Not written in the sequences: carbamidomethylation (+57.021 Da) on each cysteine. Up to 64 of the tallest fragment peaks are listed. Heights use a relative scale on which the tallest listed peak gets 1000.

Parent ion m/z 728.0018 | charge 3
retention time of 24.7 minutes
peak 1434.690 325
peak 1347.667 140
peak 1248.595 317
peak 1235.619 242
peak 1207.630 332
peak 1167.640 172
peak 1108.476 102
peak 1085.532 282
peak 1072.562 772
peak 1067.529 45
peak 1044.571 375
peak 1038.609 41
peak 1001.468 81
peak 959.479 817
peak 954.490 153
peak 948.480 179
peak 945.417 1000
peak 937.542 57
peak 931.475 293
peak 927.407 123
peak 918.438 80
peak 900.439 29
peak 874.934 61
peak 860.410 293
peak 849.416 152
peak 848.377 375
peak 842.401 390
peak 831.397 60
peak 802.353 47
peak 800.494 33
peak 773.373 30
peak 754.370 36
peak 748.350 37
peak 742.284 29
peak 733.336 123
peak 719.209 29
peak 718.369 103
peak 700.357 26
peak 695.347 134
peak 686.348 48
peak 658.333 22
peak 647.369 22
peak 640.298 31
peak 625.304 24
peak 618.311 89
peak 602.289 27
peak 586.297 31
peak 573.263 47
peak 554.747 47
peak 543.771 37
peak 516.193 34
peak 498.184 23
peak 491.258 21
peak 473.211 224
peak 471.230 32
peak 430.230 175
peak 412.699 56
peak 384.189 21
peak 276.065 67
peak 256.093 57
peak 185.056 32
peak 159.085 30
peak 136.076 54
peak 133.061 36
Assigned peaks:
136.076 → immonium Y
276.065 → b2
473.211 → int(QGWT)
491.258 → y4
602.289 → y5-NH3
748.350 → y6
831.397 → y7-H2O
849.416 → y7
874.934 → y16 2+
918.438 → y17 2+
948.480 → y8
1067.529 → y9-H2O
1085.532 → y9
1248.595 → y10
1347.667 → y11
1434.690 → y12
Sequences that fit:
* DCASGGTVSVYHVTEQGWTK (prob. 99%)
Modifications: only the fixed ones
Elemental formula: C93H140N26O33S
Precursor error: +1.8 ppm
Matched intensity: 22%
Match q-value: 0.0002
Precursor neutral mass: 2180.984 Da

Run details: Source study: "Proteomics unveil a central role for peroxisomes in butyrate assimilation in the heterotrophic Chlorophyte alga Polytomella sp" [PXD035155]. Sample organism: Polytomella sp. SAG 198.80. Conditions of this sample: strain: SAG 198.80; material: cells; medium: HBP medium with butyrate (1 gC/L); time: exponential growth phase. The digest was prepared with trypsin. The mass spectrometer was Q Exactive HF.